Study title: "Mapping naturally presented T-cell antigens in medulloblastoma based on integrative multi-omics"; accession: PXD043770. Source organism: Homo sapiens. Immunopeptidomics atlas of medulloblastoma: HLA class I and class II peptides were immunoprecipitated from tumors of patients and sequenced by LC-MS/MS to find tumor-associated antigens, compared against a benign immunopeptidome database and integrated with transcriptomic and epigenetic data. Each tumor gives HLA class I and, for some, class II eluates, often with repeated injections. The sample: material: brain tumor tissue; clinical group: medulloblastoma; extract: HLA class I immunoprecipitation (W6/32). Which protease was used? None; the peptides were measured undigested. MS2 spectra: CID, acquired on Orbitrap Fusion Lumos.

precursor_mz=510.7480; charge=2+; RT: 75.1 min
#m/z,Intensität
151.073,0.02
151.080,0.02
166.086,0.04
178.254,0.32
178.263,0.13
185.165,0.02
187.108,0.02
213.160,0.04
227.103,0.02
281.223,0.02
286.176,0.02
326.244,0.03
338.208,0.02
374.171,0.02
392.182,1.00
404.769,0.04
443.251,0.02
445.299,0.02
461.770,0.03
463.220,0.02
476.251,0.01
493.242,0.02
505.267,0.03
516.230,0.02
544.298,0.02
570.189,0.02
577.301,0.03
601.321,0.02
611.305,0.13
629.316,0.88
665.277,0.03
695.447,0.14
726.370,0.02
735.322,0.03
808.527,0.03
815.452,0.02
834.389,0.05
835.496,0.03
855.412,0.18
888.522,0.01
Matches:
1. SVVDDIPEF (confidence 99%)
Calculated monoisotopic mass: 1019.4811 Da
Share of listed intensity explained: 69%
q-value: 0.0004
Source protein: DIS3-like exonuclease 1 (DIS3L, Q8TF46)
Residues: 602-610
Organism: Homo sapiens
Observed mass: 1019.481 Da
Residues whose order the peaks leave open: S1-V2
Annotation: 166.086 (y1) | 187.108 (b2) | 227.103 (int. PE) | 286.176 (b3) | 374.171 (y3-18) | 392.182 (y3) | 505.267 (y4) | 516.230 (b5) | 601.321 (a6) | 611.305 (b6-18) | 629.316 (b6) | 726.370 (b7) | 735.322 (y6) | 834.389 (y7) | 855.412 (b8)